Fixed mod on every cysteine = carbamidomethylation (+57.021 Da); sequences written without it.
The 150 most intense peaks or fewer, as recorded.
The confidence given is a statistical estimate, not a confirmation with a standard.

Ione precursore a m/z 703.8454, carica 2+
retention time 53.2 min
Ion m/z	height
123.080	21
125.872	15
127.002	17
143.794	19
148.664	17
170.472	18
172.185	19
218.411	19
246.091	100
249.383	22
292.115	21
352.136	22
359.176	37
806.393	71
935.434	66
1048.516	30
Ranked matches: {"MNLLESSEENIK": 0.90}
Formula: C58H99N15O23S | Monoisotopic mass: 1405.6759 Da | Precursor error: +0.2 ppm | Share of listed intensity explained: 59% | Backbone bonds with an ion: 4 of 11 | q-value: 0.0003 | Order taken from the database: M1-N2, S6-K12
Fragment ions:
  806.393 y7
  935.434 y8
  1048.516 y9
  246.091 b2
  359.176 b3

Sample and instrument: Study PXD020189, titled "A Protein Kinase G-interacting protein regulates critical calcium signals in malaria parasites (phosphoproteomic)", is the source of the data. The origin of the sample is Plasmodium berghei ANKA. The sample: strain: ANKA. Peptides were generated by digestion with trypsin. Tandem mass spectra were obtained on Orbitrap Fusion Lumos.